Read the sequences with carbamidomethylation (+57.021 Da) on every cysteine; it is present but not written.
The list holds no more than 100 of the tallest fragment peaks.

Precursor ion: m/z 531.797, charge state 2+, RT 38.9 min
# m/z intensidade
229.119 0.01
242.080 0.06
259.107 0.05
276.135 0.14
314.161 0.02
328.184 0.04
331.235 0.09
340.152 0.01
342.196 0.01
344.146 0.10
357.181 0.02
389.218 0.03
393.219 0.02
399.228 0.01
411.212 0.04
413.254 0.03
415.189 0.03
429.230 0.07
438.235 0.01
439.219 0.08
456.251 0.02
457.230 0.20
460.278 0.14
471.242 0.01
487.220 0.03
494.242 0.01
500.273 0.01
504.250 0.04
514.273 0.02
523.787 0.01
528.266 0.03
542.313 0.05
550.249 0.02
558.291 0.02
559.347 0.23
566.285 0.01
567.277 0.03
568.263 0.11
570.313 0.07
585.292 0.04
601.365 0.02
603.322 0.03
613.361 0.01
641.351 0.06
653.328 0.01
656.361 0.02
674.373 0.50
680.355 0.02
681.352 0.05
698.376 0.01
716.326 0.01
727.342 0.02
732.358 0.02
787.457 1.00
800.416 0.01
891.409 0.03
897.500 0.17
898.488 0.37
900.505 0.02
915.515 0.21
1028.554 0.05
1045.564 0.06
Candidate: FQLDVQ[Deamidated]IAK
How sure: 99%
Matched intensity: 72%
Cleavages seen: 6 of 8
Protein's organism: Flavobacterium johnsoniae
Neutral mass: 1061.579 Da
Residues the ladder does not order: I7-K9
Peaks accounted for: 229.119 int(LD); 259.107 b2-NH3; 276.135 b2; 331.235 y3; 344.146 int(DVQ[Deamidated]); 389.218 b3; 457.230 int(LDVQ[Deamidated]); 460.278 y4; 487.220 b4-NH3; 504.250 b4; 559.347 y5; 656.361 y6-H2O; 674.373 y6; 732.358 b6; 787.457 y7; 897.500 y8-H2O; 898.488 y8-NH3; 915.515 y8

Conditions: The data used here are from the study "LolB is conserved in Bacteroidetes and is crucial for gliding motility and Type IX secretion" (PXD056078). The sample analysed here came from Flavobacterium johnsoniae. Digestion protease: trypsin. The mass spectrometer used for acquisition was timsTOF Pro.